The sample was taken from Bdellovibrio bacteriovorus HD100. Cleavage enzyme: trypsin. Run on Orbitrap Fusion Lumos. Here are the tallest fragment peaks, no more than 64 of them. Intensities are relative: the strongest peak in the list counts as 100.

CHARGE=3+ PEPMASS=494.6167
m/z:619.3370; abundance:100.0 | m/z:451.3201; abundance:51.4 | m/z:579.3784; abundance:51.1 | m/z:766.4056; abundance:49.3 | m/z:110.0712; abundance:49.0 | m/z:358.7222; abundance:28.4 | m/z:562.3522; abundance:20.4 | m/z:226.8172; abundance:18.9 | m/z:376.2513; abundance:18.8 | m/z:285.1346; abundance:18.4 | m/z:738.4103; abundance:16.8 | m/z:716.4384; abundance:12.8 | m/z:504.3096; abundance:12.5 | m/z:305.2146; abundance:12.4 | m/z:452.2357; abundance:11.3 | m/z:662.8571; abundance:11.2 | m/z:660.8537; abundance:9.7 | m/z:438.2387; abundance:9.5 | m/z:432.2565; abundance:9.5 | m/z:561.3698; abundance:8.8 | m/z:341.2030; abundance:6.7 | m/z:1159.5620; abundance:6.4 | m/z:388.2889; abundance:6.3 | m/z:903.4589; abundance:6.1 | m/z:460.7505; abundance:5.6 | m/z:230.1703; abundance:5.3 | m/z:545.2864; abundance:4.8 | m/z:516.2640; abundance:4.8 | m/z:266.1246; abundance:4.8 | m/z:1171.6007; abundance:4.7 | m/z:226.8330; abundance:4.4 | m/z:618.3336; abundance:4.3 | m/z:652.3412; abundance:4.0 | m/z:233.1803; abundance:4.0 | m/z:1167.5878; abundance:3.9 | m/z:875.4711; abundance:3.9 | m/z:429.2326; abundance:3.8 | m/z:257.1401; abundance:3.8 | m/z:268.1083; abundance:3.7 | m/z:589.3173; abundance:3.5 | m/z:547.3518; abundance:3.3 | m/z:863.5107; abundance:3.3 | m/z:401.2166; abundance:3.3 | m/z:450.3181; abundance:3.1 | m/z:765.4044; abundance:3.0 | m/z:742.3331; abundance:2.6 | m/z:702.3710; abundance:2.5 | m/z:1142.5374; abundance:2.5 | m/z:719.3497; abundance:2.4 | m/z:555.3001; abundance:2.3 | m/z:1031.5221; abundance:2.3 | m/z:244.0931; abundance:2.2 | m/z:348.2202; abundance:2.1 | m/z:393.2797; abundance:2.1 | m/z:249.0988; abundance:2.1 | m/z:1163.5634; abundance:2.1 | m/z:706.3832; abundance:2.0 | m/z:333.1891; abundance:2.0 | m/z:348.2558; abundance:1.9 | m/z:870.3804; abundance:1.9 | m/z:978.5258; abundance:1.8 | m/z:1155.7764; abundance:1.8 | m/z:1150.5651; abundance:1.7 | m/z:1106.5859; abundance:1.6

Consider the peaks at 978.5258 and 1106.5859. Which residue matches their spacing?
Difference 128.0601, in line with glutamine (Q) (residue mass 128.0586).

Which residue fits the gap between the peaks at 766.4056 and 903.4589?
The separation is 137.0533, consistent with histidine (H) at residue mass 137.0589.

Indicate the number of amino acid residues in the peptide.
A total of 7 residues.

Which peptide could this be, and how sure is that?
[TMTpro]-AQDFHQK[TMTpro] (high)

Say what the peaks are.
{"y_1": 451.3201, "y_2": 579.3784, "y_3": 716.4384, "y_3++": 358.7222, "y_4": 863.5107, "y_4++": 432.2565, "y_5": 978.5258, "y_6": 1106.5859, "b_1": 376.2513, "b_2": 504.3096, "b_3": 619.3370, "b_4": 766.4056, "b_5": 903.4589, "b_5++": 452.2357, "b_6": 1031.5221, "b_6++": 516.2640, "y_2-H2O": 561.3698, "y_2-NH3": 562.3522, "y_6-NH3++": 545.2864, "a_1": 348.2558, "a_4": 738.4103, "a_5": 875.4711, "internal QD": 244.0931, "internal FH-CO": 257.1401, "internal HQ": 266.1246, "internal FH": 285.1346, "H immonium": 110.0712, "tag ion": 305.2146}

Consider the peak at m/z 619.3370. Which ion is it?
Peak m/z 619.3370 -> b_3: the first 3 residues (AQD), charge 1+.

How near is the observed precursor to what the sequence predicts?
With a calculated m/z of 494.6167, the error comes to -0.1 ppm.

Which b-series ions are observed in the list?
b1, b2, b3, b4, b5 and b6.